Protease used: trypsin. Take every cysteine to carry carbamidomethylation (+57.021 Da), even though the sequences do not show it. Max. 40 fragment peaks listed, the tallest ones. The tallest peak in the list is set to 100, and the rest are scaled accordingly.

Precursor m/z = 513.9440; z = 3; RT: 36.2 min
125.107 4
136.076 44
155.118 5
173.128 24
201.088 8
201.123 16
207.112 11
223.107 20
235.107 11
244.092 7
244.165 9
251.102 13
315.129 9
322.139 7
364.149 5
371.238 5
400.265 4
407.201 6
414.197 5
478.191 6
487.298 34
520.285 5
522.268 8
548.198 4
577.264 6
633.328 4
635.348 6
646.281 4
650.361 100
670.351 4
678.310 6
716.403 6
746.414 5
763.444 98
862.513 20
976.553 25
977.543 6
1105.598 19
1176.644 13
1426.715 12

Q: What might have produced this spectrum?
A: LSYAENVLYSRPK (high, 99%)

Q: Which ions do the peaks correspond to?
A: 136.076 [imm(Y)], 173.128 [a2], 201.088 [AE internal], 201.123 [b2], 207.112 [YA-CO internal], 223.107 [SY-CO internal], 235.107 [YA internal], 244.092 [EN internal], 244.165 [y2], 251.102 [SY internal], 315.129 [AEN internal], 322.139 [SYA internal], 364.149 [YAE internal], 400.265 [y3], 407.201 [YSR internal], 414.197 [AENV internal], 478.191 [YAEN internal], 487.298 [y4], 520.285 [LYSR internal], 633.328 [y5-NH3], 650.361 [y5], 670.351 [y11(2+)], 678.310 [b6], 746.414 [y6-NH3], 763.444 [y6], 862.513 [y7], 976.553 [y8], 1105.598 [y9], 1176.644 [y10]

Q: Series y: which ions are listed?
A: y2, y3, y4, y5, y6, y7, y8, y9, y10 and y11.

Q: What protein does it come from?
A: Acetoacetyl-CoA synthetase (SMACR_04065, A0A8S8ZZH3), residues 158 to 170.